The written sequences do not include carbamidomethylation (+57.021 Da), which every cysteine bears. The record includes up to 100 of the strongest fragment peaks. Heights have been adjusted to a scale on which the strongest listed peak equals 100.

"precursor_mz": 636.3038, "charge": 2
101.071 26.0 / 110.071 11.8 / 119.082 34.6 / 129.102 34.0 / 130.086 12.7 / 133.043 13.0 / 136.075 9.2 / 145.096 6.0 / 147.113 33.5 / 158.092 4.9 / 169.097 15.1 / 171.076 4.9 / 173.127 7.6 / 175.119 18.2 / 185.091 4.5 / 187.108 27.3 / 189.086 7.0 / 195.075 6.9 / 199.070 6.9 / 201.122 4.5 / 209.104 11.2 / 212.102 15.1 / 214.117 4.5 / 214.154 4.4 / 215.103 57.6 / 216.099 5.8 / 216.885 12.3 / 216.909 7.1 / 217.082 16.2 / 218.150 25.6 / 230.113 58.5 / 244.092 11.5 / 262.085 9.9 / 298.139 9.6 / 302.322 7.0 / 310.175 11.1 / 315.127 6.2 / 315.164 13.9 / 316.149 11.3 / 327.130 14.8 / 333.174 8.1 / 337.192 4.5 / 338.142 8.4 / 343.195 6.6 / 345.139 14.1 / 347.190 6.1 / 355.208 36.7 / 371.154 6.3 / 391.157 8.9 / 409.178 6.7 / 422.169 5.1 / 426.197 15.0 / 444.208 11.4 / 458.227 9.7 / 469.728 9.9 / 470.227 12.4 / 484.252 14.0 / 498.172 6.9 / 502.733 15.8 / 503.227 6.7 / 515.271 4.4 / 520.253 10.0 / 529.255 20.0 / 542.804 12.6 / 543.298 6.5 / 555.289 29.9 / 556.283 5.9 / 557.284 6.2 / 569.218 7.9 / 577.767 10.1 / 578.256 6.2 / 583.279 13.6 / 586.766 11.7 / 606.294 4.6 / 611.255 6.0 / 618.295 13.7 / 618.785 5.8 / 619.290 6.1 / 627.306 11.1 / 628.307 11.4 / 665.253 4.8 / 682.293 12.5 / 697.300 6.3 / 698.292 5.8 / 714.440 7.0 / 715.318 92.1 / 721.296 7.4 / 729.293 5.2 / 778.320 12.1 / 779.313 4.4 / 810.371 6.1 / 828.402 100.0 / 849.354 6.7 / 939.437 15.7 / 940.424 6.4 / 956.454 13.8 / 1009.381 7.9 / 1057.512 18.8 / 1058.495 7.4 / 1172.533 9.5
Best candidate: VDTQLCAEHAK, probability 0.99
Modified residues: only the fixed ones; Calculated mass: 1270.5976 Da; Precursor error: -3.6 ppm; Matched intensity: 66%; Bond coverage: 10 of 10; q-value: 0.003; Protein: Histone H3 (QR46_0952, A0A132NYB8); Position in protein: 109-119; Organism: Giardia duodenalis
Annotation: 147.113 y1; 218.150 y2; 355.208 y3; 484.252 y4; 555.289 y5; 715.318 y6; 828.402 y7; 956.454 y8; 1057.512 y9; 529.255 y9++; 1172.533 y10; 586.766 y10++; 215.103 b2; 316.149 b3; 444.208 b4; 129.102 y1-H2O; 130.086 y1-NH3; 201.122 y2-NH3; 697.300 y6-H2O; 698.292 y6-NH3; 939.437 y8-NH3; 469.728 y8-H2O++; 470.227 y8-NH3++; 520.253 y9-H2O++; 577.767 y10-H2O++; 578.256 y10-NH3++; 298.139 b3-H2O; 426.197 b4-H2O; 187.108 a2; 627.306 prec-H2O++; 189.086 int. DT-CO; 199.070 int. DT-H2O; 209.104 int. HA; 212.102 int. TQ-H2O; 217.082 int. DT; 230.113 int. TQ; 327.130 int. DTQ-H2O; 338.142 int. AEH; 343.195 int. TQL; 345.139 int. DTQ; 458.227 int. DTQL; 498.172 int. CAEH; 503.227 int. TQLC; 101.071 imm(Q); 110.071 imm(H); 133.043 imm(C(cam))

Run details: This sample is of Giardia duodenalis assemblage B origin. Sample conditions: strain: WBC6; material: trophozoites; genotype: wild type (untransfected); medium: modified TYI-S-33. Proteolytic enzyme: trypsin. Instrument = Q Exactive HF; fragmentation = HCD.